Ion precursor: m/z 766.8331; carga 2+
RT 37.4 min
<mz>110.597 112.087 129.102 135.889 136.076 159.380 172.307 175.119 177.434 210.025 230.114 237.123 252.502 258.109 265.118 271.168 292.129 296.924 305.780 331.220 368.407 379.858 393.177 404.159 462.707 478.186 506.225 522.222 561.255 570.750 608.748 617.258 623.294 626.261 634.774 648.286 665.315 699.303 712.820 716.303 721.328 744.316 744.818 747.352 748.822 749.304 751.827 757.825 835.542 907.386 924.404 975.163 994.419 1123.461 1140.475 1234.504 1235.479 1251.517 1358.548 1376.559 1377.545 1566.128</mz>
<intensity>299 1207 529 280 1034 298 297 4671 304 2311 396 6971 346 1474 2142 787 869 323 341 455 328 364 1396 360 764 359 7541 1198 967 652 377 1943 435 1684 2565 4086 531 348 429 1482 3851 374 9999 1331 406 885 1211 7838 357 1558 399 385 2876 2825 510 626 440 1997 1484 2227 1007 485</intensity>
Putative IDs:
1. TYQQ[Deamidated]SC[Carbamidomethyl]VSSC[Carbamidomethyl]RR	99%
Modifications: deamidation on Q4, carbamidomethylation on C6 and carbamidomethylation on C10
Precursor mass error: +0.6 ppm
Matched intensity: 65%
Bonds covered: 8 of 11
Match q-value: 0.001
Source protein: Keratin-associated protein 11-1 (KRTAP11-1, Q8IUC1)
Taxon: Homo sapiens
Measured neutral mass: 1531.652 Da
Order not fixed by the main ion series: C6-V7, S8-C10
Assigned peaks: imm R-NH3 112.087; imm Y 136.076; y1 175.119; internal-QQ[Deamidated]-CO 230.114; a2 237.123; internal-QQ[Deamidated] 258.109; b2 265.118; internal-YQ 292.129; y2 331.220; b3 393.177; y7 2+ 462.707; y8 2+ 506.225; b4 522.222; y4-NH3 561.255; y9 2+ 570.750; y10-NH3 2+ 626.261; y10 2+ 634.774; y5-NH3 648.286; y5 665.315; y11 2+ 716.303; y6-NH3 747.352; prec-H2O 2+ 757.825; y7-NH3 907.386; y7 924.404; y8-NH3 994.419; y9-NH3 1123.461; y9 1140.475; y10-NH3 1251.517; b11 1358.548

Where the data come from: Species in the dataset: Homo sapiens and Mus musculus. Digest: trypsin. Instrument for these spectra: Q Exactive.